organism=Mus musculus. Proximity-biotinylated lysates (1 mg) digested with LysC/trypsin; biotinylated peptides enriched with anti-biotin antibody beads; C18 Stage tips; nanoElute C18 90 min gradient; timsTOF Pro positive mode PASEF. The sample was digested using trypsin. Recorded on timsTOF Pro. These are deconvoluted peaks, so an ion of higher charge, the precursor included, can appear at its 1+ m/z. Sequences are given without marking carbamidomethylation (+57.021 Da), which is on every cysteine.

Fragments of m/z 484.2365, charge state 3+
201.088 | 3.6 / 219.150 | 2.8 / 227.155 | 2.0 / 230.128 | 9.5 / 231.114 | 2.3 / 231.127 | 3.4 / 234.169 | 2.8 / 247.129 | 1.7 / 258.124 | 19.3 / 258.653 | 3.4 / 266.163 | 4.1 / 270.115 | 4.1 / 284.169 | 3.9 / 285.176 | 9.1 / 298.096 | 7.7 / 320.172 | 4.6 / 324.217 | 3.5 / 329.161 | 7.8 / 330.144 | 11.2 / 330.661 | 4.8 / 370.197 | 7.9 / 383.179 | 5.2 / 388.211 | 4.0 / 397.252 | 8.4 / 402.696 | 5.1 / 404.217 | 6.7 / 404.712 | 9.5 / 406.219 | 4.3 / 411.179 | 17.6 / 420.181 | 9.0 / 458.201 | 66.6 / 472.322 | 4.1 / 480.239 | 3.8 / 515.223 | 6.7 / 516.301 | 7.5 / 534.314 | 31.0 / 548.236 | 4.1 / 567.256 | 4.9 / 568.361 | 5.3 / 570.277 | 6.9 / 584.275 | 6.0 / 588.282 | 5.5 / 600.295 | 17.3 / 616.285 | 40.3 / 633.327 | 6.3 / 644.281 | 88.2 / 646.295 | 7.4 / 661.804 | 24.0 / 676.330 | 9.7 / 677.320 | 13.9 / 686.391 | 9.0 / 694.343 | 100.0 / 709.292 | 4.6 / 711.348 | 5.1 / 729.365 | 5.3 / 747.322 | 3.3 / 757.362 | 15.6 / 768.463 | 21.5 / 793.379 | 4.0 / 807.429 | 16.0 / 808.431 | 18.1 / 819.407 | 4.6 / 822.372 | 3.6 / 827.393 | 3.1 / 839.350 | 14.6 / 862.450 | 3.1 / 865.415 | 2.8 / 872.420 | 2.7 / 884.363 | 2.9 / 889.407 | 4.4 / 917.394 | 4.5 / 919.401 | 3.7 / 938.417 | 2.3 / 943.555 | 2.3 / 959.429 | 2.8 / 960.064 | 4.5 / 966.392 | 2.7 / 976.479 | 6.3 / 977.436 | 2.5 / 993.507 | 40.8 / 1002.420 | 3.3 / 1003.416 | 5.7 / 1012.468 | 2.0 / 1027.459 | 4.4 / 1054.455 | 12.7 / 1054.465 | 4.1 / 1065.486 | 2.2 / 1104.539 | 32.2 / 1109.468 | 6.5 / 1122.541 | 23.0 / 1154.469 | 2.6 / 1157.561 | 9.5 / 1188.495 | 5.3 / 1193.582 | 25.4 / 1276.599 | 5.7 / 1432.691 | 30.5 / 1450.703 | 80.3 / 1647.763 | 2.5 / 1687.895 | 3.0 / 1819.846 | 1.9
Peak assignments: none made
Candidate: unidentified
Precursor neutral mass: 1449.688 Da